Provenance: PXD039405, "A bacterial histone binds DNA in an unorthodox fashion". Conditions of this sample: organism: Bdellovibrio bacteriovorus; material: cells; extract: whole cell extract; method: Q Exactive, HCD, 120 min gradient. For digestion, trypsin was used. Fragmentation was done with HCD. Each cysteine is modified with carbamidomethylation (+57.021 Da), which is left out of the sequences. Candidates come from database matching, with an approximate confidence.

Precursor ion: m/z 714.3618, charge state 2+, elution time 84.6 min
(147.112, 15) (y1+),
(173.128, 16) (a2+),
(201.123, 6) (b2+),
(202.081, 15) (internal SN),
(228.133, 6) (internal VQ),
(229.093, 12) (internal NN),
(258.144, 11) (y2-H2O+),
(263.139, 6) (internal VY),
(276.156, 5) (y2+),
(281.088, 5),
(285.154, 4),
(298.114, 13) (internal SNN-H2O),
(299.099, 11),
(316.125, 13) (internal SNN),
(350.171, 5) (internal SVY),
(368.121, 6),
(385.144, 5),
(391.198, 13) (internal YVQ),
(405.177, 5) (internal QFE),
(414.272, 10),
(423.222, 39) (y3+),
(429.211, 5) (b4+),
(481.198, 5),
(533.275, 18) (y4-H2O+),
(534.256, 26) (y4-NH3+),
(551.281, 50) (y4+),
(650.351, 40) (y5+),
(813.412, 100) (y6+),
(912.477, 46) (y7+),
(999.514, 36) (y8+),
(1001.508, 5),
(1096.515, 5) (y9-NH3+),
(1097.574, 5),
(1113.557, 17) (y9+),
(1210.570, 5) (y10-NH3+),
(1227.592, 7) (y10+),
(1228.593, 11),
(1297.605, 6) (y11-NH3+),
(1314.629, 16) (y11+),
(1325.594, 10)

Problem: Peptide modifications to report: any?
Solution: Negative.

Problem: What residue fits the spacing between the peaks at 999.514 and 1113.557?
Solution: Measured gap 114.043 versus residue mass 114.043: a match to asparagine (N).

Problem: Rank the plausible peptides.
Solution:
#1 LSNNSVYVQFEK [confident]

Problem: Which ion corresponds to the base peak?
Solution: The peak at m/z 813.412 is the ion y6+, which here means the last 6 residues (YVQFEK), charge 1+.